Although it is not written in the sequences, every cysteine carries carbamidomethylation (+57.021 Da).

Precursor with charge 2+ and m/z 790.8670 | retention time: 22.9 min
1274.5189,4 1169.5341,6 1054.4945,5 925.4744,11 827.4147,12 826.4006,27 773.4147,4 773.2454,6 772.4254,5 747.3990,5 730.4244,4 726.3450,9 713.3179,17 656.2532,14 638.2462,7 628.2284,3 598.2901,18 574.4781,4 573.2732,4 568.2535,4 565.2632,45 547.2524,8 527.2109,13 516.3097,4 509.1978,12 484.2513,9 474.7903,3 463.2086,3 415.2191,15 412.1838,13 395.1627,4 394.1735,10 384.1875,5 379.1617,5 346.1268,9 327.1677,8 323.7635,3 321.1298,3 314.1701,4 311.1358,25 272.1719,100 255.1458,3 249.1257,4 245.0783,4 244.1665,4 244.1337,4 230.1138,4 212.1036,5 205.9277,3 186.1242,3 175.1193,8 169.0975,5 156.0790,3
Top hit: [-17.0265]-QAQTDEVLDNPDPR
Estimated confidence: 0.99
Alternative assignments: nothing close
PTMs: cyclisation to pyroglutamate on the N-terminus; Molecular formula: C65H101N19O27; Matched intensity: 63%; Bonds covered: 10 of 13; Neutral mass: 1579.719 Da; Residues the ladder does not order: Q1-Q3, P11-D12
Peak assignments: 175.1193 -> y1 | 272.1719 -> y2 | 484.2513 -> y4 | 598.2901 -> y5 | 713.3179 -> y6 | 826.4006 -> y7 | 925.4744 -> y8 | 1169.5341 -> y10 | 311.1358 -> b3 | 412.1838 -> b4 | 527.2109 -> b5 | 656.2532 -> b6 | 255.1458 -> y2-NH3 | 726.3450 -> y13-H2O++ | 394.1735 -> b4-H2O | 509.1978 -> b5-H2O | 638.2462 -> b6-H2O | 384.1875 -> a4 | 212.1036 -> int NP | 230.1138 -> int QT | 245.0783 -> int DE | 346.1268 -> int TDE

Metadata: The digestion used trypsin. The instrument in this experiment was Orbitrap Exploris 240; ions were fragmented by HCD.